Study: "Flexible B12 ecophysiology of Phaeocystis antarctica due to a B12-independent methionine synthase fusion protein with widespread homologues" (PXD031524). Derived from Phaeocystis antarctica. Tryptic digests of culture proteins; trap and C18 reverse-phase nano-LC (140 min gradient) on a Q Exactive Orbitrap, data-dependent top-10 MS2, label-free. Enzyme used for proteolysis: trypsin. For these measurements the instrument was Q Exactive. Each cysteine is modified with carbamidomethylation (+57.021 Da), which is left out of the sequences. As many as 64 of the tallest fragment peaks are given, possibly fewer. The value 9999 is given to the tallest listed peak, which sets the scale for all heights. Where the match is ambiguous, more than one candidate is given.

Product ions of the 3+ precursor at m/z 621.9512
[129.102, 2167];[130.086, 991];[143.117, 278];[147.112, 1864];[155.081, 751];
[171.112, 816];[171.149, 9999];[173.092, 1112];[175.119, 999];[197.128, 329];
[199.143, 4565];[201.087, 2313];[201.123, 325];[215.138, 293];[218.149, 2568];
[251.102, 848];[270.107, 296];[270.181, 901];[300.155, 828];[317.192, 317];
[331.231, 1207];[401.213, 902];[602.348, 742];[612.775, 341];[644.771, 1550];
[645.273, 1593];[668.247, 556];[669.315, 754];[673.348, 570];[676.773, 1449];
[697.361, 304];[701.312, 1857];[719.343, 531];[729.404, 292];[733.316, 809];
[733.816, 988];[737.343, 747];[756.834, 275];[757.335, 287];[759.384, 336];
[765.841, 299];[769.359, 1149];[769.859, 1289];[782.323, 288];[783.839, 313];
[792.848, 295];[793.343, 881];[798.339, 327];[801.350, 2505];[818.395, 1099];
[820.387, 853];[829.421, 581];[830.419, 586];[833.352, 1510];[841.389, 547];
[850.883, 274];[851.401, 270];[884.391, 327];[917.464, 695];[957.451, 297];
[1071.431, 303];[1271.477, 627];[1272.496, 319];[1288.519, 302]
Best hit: VVAEIGCNHM(ox)GSM(ox)DIAK (secure, 99%)
PTMs: oxidation on M10 and oxidation on M13; Calculated mass: 1862.8325 Da; Mass error: -0.4 ppm; Backbone bonds with an ion: 9 of 16; Organism: Phaeocystis antarctica; Measured neutral mass: 1862.832 Da
Ions assigned: a2 = 171.149, b2 = 199.143, y2 = 218.149, y15-CH4SO 2+ = 801.350, internal AE = 201.087, y1-H2O = 129.102, y1 = 147.112, y13-CH4SO 2+ = 701.312, y12-CH4SO 2+ M+1 = 645.273, y12-CH4SO 2+ = 644.771, y15 2+ = 833.352, y12 2+ = 676.773, y3 = 331.231, internal AE-CO = 173.092, y1-NH3 = 130.086, y13 2+ M+1 = 733.816, b3 = 270.181, y8-CH4SO = 820.387, internal VAE = 300.155, internal VA = 171.112, y13 2+ = 733.316, y7 = 737.343, y7-CH4SO = 673.348, y7-H2O = 719.343, y8 = 884.391, y2-NH3 = 201.123, internal VA-CO = 143.117